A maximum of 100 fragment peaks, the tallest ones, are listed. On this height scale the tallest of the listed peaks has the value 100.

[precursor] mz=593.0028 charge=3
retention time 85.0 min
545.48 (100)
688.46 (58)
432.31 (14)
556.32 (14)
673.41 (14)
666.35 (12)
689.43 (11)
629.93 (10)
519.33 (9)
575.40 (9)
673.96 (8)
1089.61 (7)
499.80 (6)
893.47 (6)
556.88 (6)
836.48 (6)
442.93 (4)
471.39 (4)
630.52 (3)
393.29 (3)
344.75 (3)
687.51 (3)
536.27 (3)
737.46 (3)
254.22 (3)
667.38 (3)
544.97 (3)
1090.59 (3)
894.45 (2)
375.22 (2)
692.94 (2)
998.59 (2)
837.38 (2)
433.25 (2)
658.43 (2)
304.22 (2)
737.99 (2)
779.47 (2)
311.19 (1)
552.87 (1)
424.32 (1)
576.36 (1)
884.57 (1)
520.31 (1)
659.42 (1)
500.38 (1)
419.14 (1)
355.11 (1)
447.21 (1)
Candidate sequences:
* (+304.21)-NVGIPVGGLFSGAER, 0.99
PTMs: a TMTpro tag on the N-terminus
Theoretical neutral mass: 1775.9855 Da
Precursor error: +0.6 ppm
Backbone bonds with an ion: 11 of 14
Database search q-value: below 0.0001
Source protein: Aminopeptidase Y (Arg, Lys, Leu preference) (KY5_6276c, A0A291QII5)
Observed mass: 1775.987 Da
Ions assigned:
mz,ion
344.75,b(4)(2+)
393.29,b(5)(2+)
432.31,y(4)
433.25,y(4) isotope
471.39,b(7)(2+)
499.80,b(8)(2+)
519.33,y(5)
520.31,y(5) isotope
545.48,y(11)(2+)
556.32,b(9)(2+)
575.40,b(3)
576.36,b(3) isotope
629.93,b(10)(2+)
630.52,y(13)(2+)
666.35,y(6)
667.38,y(6) isotope
673.41,b(11)(2+)
688.46,b(4)
689.43,b(4) isotope
737.46,b(13)(2+)
779.47,y(7)
836.48,y(8)
837.38,y(8) isotope
893.47,y(9)
894.45,y(9) isotope
998.59,b(8)
1089.61,y(11)
1090.59,y(11) isotope

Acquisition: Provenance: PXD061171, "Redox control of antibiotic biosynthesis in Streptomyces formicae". Sample organism: Streptomyces formicae. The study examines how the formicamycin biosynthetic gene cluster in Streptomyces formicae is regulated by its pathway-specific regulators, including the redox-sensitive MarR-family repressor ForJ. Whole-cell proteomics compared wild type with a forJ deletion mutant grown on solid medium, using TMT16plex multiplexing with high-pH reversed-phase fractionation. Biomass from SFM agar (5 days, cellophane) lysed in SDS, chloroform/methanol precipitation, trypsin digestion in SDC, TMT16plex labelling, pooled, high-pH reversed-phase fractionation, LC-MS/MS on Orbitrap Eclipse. The peptides result from digestion with trypsin. The instrument in this experiment was Orbitrap Eclipse; ions were fragmented by CID. MS2 resolution: low (0.5 m/z tolerance).